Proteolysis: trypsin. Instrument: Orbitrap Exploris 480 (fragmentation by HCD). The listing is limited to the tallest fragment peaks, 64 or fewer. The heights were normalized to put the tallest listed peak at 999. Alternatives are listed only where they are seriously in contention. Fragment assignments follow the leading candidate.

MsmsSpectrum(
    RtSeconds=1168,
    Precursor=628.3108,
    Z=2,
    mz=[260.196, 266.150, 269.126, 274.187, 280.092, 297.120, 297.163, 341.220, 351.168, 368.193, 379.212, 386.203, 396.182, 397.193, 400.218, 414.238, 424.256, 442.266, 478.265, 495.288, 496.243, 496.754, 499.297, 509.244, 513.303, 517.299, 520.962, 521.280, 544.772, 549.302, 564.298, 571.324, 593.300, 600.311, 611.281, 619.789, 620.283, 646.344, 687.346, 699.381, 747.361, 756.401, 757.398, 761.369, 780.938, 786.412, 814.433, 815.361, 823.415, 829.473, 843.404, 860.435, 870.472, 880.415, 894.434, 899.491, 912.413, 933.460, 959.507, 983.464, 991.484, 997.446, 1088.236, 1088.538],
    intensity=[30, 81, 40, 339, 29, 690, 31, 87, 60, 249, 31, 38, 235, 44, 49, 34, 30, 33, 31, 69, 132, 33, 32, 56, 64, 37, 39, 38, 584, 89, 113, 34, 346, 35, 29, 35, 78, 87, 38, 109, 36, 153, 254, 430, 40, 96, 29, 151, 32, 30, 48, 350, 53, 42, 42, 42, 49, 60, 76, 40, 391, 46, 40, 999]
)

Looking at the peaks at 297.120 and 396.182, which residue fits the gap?
The gap comes to 99.062. The residue that fits is valine (V), residue mass 99.068.

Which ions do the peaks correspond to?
[(260.196, "y2 +LK"), (517.299, "y4 +EQ"), (646.344, "y5 +E"), (761.369, "y6 +D"), (860.435, "y7 +V"), (959.507, "y8 +V"), (297.120, "b3 +(pyro)-QGQ"), (396.182, "b4 +V"), (843.404, "y7-NH3"), (280.092, "b3-NH3"), (269.126, "a3"), (368.193, "a4")]

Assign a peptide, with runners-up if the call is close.
(pyro)-QGQVVDEEQLK
Confidence: 99%
Further peaks fit a co-eluting peptide: APPPFTEQDVR, charge 2, m/z 628.82; its peaks: b3 266.150, y2 274.187, y6 747.361, y7 894.434, y8 991.484, y9 1088.538